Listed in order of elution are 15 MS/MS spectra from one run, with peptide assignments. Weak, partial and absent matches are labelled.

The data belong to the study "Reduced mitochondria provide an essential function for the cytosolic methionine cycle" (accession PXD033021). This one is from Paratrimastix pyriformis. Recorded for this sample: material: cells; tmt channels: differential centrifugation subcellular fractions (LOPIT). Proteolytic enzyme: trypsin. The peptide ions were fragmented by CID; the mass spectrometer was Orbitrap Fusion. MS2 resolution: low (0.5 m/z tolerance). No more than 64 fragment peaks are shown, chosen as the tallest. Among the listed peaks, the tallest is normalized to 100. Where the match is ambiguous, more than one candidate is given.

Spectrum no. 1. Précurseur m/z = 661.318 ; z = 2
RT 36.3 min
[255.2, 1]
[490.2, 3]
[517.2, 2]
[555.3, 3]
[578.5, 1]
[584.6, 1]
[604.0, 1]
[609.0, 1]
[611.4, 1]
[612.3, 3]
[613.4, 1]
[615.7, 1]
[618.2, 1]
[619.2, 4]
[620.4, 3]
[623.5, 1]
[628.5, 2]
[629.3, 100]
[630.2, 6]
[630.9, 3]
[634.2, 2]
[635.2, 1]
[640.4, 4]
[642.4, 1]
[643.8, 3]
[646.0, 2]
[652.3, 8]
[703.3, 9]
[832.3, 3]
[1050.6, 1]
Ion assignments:
490.2  y4
619.2  y5 +E
703.3  b5
832.3  b6 +E
652.3  precursor-H2O^2
Peptide call: (+229.16)-GTEADEAM(+15.99)PR 90%

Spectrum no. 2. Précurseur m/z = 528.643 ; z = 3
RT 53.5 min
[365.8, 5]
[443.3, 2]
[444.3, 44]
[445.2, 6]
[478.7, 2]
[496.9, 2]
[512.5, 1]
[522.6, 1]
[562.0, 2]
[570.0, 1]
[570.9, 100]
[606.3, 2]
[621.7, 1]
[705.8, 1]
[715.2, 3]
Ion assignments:
365.8  y4^2
570.9  y8^2
444.3  b2 +(+229.16)-VD
562.0  y8-H2O^2
445.2  b2 M+1
Peptide call: (+229.16)-VDPSPEK(+229.16)PTR 90%

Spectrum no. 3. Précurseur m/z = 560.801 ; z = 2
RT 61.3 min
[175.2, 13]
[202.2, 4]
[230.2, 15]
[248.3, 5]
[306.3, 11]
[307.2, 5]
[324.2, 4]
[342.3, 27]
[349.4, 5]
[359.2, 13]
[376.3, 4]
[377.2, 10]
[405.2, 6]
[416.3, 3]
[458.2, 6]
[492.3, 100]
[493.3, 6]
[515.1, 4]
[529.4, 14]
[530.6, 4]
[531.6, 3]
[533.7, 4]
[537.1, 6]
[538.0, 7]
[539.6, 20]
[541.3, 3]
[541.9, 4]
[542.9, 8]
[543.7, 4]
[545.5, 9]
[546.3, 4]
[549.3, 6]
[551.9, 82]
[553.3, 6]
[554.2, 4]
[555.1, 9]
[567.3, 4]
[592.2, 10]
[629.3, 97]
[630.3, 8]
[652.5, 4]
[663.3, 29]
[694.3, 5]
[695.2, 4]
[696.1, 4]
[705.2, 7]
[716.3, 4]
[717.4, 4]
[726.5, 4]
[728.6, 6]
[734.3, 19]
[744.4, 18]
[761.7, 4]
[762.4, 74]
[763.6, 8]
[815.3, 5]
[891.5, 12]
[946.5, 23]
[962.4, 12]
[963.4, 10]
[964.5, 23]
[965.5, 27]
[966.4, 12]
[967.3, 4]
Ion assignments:
175.2  y1 +R
359.2  y3 +PS
458.2  y4 +V
629.3  y6 +GN
377.2  b1 +(+229.16)-F
492.3  b2 +D
549.3  b3 +G
663.3  b4 +N
762.4  b5 +V
946.5  b7 +PS
342.3  y3-NH3
306.3  y6-H2O^2
349.4  a1
744.4  y7 or b5-H2O
551.9  precursor-H2O^2
493.3  b2 M+1
630.3  y6 M+1
Peptide call: (+229.16)-FDGNVPSR 80%

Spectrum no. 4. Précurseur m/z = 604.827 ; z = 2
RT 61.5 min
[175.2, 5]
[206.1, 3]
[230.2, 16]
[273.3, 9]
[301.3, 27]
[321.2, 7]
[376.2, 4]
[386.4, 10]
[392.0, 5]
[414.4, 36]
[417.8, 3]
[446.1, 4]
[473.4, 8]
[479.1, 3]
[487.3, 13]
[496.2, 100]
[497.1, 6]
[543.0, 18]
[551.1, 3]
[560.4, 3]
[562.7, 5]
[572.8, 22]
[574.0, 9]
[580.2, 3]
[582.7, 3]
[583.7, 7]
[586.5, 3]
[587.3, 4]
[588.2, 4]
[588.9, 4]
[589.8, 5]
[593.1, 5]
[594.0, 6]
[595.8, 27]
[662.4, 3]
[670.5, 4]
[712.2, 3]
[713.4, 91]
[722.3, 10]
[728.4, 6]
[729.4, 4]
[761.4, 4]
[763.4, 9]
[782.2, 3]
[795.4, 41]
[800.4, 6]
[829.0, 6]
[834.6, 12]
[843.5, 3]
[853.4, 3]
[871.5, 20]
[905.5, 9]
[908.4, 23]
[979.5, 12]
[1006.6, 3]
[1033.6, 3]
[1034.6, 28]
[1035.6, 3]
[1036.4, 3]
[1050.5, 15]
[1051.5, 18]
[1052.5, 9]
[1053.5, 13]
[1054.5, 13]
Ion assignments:
175.2  y1 +R
496.2  y4 +SAY
795.4  y7 +PSD
908.4  y8 +L
301.3  b1 +(+229.16)-A
414.4  b2 +L
713.4  b5 +PSD
800.4  b6 +S
871.5  b7 +A
1034.6  b8 +Y
321.2  y2-NH3
273.3  a1
386.4  a2
843.5  a7
595.8  precursor-H2O^2
497.1  y4 M+1
1035.6  b8 M+1
Peptide call: (+229.16)-ALPSDSAYR 85%

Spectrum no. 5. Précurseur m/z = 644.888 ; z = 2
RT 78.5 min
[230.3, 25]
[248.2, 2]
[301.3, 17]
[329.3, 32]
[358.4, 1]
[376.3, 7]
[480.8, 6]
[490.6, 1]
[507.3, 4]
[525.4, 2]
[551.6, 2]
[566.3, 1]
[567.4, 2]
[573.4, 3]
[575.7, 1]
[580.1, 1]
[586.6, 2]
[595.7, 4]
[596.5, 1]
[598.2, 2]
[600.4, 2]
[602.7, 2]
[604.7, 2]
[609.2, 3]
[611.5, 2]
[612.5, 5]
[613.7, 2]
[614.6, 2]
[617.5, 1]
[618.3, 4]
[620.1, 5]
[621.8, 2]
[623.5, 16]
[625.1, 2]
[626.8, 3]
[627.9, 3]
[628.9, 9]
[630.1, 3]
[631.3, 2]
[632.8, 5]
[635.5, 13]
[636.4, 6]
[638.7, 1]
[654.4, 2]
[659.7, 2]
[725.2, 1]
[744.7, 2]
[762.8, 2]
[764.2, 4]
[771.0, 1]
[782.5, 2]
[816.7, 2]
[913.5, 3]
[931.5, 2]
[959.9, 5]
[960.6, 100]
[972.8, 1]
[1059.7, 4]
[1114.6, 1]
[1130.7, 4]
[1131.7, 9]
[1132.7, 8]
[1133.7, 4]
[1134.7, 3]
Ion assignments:
376.3  y1 +K(+229.16)
635.5  y3 +QM
960.6  y6 +PVE
480.8  y6^2
329.3  b1 +(+229.16)-V
654.4  b4 +PVE
782.5  b5 +Q
913.5  b6 +M
618.3  y3-NH3
301.3  a1
Peptide call: (+229.16)-VPVEQMK(+229.16) 80%

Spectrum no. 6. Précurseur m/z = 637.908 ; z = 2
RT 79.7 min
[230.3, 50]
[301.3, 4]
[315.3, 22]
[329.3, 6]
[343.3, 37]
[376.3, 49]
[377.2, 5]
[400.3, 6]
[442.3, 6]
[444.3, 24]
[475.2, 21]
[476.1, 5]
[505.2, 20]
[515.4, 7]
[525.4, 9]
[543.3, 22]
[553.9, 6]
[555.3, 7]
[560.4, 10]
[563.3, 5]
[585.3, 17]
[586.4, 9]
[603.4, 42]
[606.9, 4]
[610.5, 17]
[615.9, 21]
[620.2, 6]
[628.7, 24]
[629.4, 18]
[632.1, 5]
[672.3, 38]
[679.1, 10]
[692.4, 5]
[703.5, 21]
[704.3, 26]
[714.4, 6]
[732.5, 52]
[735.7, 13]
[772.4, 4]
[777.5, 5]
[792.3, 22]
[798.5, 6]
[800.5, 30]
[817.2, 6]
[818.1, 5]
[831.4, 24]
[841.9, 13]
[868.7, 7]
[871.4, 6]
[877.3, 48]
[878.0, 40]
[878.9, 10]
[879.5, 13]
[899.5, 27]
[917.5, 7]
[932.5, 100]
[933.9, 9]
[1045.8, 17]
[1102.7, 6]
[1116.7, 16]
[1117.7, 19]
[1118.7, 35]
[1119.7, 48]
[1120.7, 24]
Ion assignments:
376.3  y1 +K(+229.16)
475.2  y2 +V
603.4  y3 +Q
831.4  y5 +LD
932.5  y6 +T
343.3  b1 +(+229.16)-L
444.3  b2 +T
672.3  b4 +LD
800.5  b5 +Q
899.5  b6 +V
585.3  y3-H2O
315.3  a1
628.7  precursor-H2O^2
377.2  y1 M+1
476.1  y2 M+1
Peptide call: (+229.16)-LTLDQVK(+229.16) 60%

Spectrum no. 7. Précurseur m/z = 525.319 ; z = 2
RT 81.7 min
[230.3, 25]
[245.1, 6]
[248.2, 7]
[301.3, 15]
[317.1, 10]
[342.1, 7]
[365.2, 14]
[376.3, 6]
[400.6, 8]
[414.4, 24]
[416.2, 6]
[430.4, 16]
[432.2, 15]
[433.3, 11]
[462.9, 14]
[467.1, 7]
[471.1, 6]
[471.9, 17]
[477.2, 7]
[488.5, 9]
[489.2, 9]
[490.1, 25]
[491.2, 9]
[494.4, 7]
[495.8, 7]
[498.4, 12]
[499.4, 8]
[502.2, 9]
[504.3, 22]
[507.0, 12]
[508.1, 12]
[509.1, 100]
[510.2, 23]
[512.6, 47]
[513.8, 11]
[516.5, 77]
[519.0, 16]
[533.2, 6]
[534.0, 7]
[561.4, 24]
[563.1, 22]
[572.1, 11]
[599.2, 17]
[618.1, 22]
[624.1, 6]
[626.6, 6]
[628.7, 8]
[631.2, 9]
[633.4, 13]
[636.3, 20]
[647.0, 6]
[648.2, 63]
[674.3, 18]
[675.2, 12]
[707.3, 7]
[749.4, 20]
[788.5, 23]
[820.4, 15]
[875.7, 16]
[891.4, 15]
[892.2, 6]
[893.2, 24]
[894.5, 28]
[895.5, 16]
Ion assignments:
376.3  y3 +NSR
489.2  y4 +L
636.3  y5 +F
749.4  y6 +I
301.3  b1 +(+229.16)-A
414.4  b2 +I
561.4  b3 +F
674.3  b4 +L
788.5  b5 +N
875.7  b6 +S
533.2  a3
516.5  precursor-H2O^2
Peptide call: (+229.16)-AIFLNSR 80%

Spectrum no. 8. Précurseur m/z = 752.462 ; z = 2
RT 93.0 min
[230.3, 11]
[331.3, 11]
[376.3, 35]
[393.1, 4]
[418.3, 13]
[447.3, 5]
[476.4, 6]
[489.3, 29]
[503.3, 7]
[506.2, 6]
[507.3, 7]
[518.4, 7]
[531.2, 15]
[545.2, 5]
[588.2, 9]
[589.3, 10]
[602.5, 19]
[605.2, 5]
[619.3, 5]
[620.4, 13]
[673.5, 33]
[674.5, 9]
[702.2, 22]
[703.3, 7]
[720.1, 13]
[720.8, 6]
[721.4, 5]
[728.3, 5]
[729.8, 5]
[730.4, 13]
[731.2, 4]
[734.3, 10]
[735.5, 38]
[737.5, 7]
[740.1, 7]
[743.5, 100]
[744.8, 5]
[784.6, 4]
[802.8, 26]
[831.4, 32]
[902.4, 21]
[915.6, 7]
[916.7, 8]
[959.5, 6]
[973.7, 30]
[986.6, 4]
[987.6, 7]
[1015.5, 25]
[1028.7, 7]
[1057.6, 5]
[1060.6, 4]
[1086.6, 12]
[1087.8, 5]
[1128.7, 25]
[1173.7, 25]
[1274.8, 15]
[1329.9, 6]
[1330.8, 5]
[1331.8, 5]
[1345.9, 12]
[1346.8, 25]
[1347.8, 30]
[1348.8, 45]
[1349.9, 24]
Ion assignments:
376.3  y1 +K(+229.16)
489.3  y2 +L
602.5  y3 +L
673.5  y4 +A
916.7  y6 +NE
973.7  y7 +G
1086.6  y8 +L
1173.7  y9 +S
331.3  b1 +(+229.16)-T
418.3  b2 +S
531.2  b3 +L
588.2  b4 +G
702.2  b5 +N
831.4  b6 +E
902.4  b7 +A
1015.5  b8 +L
1128.7  b9 +L
784.6  y5-H2O
503.3  a3
987.6  a8
743.5  precursor-H2O^2
674.5  y4 M+1
703.3  b5 M+1
1087.8  y8 M+1
Peptide call: (+229.16)-TSLGNEALLK(+229.16) 99%

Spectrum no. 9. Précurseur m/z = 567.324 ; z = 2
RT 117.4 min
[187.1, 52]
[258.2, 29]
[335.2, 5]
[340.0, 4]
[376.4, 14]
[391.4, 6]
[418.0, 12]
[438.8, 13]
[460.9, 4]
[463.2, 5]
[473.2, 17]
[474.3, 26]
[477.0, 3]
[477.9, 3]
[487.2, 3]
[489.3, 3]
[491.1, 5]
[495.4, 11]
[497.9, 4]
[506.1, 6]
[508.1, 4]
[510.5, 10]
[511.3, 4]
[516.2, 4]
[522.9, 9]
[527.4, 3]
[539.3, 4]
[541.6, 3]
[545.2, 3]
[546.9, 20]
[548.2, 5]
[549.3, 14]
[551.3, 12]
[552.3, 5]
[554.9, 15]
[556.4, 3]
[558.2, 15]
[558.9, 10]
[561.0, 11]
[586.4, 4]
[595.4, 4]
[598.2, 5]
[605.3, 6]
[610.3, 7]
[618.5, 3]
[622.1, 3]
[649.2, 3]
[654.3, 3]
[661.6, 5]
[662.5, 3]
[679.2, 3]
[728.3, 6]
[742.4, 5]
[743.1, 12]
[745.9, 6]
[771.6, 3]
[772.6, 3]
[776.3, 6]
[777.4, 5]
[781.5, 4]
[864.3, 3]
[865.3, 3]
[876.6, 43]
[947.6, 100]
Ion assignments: no ion series assigned
Peptide call: unassigned

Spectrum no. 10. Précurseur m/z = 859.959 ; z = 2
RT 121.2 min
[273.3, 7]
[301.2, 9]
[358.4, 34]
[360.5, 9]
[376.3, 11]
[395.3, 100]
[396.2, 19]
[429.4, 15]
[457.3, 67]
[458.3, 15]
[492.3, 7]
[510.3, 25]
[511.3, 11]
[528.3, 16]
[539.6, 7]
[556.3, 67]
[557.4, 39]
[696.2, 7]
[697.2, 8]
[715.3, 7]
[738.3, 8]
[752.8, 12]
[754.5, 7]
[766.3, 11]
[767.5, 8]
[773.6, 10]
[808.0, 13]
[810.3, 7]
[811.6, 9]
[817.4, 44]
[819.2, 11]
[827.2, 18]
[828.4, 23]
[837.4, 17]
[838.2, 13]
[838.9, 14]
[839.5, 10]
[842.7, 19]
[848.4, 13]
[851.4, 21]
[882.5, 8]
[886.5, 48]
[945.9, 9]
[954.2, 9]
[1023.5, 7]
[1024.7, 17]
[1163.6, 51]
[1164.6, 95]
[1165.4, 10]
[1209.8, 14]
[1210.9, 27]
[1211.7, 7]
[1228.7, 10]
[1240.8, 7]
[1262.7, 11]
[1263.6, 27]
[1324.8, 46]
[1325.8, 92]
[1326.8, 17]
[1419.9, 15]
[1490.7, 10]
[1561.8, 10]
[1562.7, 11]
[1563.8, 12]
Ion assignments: no ion series assigned
Peptide call: not identified

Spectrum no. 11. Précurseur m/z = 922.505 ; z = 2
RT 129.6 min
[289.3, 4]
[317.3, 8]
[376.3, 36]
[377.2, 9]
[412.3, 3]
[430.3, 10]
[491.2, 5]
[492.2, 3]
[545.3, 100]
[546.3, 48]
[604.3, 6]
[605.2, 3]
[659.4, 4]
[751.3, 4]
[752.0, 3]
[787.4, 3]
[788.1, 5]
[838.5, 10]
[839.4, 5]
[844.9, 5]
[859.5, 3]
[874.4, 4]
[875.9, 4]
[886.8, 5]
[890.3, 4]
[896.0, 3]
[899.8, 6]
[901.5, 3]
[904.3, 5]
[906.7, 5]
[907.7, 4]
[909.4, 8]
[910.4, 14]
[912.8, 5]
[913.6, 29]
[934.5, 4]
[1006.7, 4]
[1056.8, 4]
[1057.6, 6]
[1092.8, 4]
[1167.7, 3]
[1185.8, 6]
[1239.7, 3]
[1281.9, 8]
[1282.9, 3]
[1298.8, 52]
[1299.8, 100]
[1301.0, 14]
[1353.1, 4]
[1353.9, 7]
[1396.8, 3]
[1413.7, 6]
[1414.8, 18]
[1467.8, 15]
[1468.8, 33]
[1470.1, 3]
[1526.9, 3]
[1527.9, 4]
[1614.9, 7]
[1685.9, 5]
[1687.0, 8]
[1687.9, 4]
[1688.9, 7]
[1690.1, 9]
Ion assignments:
430.3  y4
1056.8  y9
1298.8  y11 +NQ
545.3  b3 +(+229.16)-VSE
659.4  b4 +N
787.4  b5 +Q
1413.7  b10
412.3  y4-H2O
1167.7  y10-NH3
1396.8  b10-NH3
1467.8  b11-NH3
546.3  b3 M+1
Peptide call: (+229.16)-VSENQVRQNEALAR picked at isotope +1 20%; or (+229.16)-M(+15.99)ADFGEIAFAVAK(+229.16) 10%
The evidence is split between these peptides.

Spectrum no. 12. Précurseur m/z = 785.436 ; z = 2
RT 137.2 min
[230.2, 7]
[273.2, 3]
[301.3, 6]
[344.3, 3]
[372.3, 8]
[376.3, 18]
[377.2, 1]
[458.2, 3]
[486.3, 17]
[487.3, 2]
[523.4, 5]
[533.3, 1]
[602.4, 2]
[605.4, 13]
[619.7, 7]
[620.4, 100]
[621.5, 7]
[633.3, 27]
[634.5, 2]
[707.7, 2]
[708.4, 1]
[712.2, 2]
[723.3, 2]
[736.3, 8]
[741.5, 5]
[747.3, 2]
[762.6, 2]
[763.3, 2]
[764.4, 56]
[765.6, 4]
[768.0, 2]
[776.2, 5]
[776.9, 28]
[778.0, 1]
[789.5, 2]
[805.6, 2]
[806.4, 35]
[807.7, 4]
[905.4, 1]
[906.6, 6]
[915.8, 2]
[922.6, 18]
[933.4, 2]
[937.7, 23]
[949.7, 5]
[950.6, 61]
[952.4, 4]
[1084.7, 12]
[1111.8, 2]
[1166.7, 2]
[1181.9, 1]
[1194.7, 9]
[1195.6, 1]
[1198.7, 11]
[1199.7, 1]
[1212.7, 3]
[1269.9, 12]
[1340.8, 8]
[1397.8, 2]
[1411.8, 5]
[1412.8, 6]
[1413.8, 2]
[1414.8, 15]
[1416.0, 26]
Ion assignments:
376.3  y1 +K(+229.16)
523.4  y2 +F
620.4  y3 +P
806.4  y4 +W
937.7  y5 +M
1084.7  y6 +F
1198.7  y7 +N
1269.9  y8 +A
301.3  b1 +(+229.16)-A
372.3  b2 +A
486.3  b3 +N
633.3  b4 +F
764.4  b5 +M
950.6  b6 +W
1194.7  b8 +PF
602.4  y3-H2O
789.5  y4-NH3
273.2  a1
344.3  a2
458.2  a3
605.4  a4
736.3  a5
922.6  a6
377.2  y1 M+1
487.3  b3 M+1
621.5  y3 M+1
1195.6  b8 M+1
1199.7  y7 M+1
Peptide call: (+229.16)-AANFMWPFK(+229.16) 99%

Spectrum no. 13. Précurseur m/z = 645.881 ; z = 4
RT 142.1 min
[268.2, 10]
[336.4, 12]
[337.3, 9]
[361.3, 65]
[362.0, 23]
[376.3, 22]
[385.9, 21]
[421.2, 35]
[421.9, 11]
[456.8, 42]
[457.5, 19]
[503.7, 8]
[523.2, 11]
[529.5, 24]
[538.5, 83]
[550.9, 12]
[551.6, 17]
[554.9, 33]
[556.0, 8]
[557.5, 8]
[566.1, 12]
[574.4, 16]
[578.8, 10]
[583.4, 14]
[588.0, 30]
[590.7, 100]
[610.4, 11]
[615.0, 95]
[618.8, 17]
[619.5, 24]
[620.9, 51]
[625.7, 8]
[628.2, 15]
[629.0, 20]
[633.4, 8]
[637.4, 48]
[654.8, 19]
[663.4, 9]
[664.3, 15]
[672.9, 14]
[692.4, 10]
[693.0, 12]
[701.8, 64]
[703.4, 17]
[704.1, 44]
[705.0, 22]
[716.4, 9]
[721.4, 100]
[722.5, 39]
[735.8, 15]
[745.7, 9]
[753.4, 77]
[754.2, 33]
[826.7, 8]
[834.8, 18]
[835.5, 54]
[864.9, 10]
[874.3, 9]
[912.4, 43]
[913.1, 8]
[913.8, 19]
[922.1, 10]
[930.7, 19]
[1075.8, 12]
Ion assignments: no ion series assigned
Peptide call: unknown

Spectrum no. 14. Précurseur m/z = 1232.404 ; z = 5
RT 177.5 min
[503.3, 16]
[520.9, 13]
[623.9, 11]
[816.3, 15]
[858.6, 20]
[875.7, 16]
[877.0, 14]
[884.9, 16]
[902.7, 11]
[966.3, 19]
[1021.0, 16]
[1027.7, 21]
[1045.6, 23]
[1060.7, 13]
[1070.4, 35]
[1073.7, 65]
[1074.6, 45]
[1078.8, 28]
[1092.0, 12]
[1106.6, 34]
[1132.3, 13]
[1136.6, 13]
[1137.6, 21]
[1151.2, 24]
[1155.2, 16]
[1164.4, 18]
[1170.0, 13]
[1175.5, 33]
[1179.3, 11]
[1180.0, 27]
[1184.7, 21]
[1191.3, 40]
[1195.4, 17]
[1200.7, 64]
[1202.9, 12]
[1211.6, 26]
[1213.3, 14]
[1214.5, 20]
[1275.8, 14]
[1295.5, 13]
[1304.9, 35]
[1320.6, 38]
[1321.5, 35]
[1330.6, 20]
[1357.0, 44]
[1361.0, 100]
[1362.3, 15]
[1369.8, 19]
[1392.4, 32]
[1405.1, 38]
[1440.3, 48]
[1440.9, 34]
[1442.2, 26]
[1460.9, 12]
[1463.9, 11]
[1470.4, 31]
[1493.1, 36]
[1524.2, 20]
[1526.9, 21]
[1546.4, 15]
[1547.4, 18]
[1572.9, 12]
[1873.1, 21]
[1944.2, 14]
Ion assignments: no ion series assigned
Peptide call: not identified

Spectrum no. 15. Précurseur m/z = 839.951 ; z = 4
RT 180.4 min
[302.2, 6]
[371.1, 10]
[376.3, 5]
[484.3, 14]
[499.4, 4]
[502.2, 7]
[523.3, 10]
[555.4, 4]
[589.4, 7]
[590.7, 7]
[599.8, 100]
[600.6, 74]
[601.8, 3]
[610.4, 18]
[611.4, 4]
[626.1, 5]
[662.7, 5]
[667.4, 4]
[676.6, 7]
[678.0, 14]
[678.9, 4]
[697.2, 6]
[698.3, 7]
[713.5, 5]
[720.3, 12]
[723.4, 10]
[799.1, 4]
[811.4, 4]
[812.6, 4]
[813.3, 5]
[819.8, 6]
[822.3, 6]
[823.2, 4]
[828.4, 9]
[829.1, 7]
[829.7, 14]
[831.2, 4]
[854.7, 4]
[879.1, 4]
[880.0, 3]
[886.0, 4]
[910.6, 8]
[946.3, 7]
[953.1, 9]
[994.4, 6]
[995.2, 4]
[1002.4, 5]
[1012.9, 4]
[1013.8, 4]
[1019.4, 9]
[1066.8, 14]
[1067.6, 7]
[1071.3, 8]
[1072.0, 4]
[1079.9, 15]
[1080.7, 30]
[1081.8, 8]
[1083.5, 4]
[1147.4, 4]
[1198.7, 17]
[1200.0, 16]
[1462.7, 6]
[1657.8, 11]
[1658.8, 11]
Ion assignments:
376.3  y1 +K(+229.16)
523.3  y2 +F
610.4  y3 +S
723.4  y4 +I
1198.7  y9
599.8  y9^2
678.0  y10^2 +R
713.5  y11^2 +A
1019.4  y27^3
302.2  b2 +(+42.01)-MQ
502.2  b4 +SI
720.3  b6 +SM
1147.4  b10
1462.7  b13 +ALM
1079.9  b20^2
371.1  b3-H2O
484.3  b4-H2O
946.3  b8-NH3
1071.3  b20-H2O^2
611.4  y3 M+1
Peptide call: (+42.01)-MQSISMQDLAALMAAQQAARPPPALISFK(+229.16) 99%